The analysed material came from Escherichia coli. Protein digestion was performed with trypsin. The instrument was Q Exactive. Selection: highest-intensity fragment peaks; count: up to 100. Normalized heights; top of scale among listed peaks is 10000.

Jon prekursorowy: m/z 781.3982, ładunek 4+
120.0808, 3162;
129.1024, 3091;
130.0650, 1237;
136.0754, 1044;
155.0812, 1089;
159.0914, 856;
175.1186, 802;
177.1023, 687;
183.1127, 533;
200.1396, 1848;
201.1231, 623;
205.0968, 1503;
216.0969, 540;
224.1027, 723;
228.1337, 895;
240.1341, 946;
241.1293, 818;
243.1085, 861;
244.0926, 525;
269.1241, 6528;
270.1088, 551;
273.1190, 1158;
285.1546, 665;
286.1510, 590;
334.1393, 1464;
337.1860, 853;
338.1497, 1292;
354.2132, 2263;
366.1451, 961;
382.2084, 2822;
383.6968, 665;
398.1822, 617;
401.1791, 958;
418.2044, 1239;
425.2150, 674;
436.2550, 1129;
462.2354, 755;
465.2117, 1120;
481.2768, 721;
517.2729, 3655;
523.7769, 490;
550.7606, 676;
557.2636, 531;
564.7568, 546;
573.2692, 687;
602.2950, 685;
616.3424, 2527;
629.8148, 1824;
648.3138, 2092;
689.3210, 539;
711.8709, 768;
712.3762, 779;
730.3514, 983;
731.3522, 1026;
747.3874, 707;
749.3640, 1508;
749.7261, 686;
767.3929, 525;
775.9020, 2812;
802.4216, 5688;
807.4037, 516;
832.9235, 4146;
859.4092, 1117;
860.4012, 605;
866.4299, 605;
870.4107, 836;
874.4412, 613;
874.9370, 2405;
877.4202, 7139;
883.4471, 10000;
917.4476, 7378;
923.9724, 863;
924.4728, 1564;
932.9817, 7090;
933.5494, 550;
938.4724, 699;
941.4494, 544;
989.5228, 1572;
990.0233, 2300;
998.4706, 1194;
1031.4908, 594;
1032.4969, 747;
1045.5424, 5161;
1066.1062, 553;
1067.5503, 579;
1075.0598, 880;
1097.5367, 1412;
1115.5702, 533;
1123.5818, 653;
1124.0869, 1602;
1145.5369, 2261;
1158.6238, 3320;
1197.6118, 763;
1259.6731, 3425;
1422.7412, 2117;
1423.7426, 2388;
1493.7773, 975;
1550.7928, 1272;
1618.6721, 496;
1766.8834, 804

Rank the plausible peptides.
FGEKWTQPGNIVTNGAYTLKDWVVNER 99%

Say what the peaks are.
immonium F at 120.0808; immonium Y at 136.0754; int(PG) at 155.0812; immonium W at 159.0914; y1 at 175.1186; a2 at 177.1023; int(VT-H2O) at 183.1127; int(NI-CO) at 200.1396; int(VT) at 201.1231; b2 at 205.0968; int(TN) at 216.0969; int(NI) at 228.1337; int(NGA) at 243.1085; int(NE) at 244.0926; int(PGN) at 269.1241; int(TNG) at 273.1190; int(GNI) at 285.1546; y2-H2O at 286.1510; b3 at 334.1393; int(PGNI) at 382.2084; y3-NH3 at 401.1791; y3 at 418.2044; b4 at 462.2354; int(PGNIV) at 481.2768; y4 at 517.2729; b10-NH3^2+ at 564.7568; b10^2+ at 573.2692; y5 at 616.3424; b11^2+ at 629.8148; b5 at 648.3138; y11^2+ at 711.8709; y11^2+ iso1 at 712.3762; b6-H2O at 731.3522; y12^2+ at 747.3874; b6 at 749.3640; y13-NH3^2+ at 767.3929; y13^2+ at 775.9020; y6 at 802.4216; y14^2+ at 832.9235; b7-H2O at 859.4092; b7-NH3 at 860.4012; y15-H2O^2+ at 874.4412; y15-NH3^2+ at 874.9370; b7 at 877.4202; y15^2+ at 883.4471; y7 at 917.4476; y16-H2O^2+ at 923.9724; y16-NH3^2+ at 924.4728; y16^2+ at 932.9817; y17^2+ at 989.5228; y17^2+ iso1 at 990.0233; b9 at 1031.4908; b9 iso1 at 1032.4969; y8 at 1045.5424; y19^2+ at 1075.0598; y20^2+ at 1123.5818; y20^2+ iso1 at 1124.0869; b10 at 1145.5369; y9 at 1158.6238; y10 at 1259.6731; y11 at 1422.7412; y11 iso1 at 1423.7426; y12 at 1493.7773; y13 at 1550.7928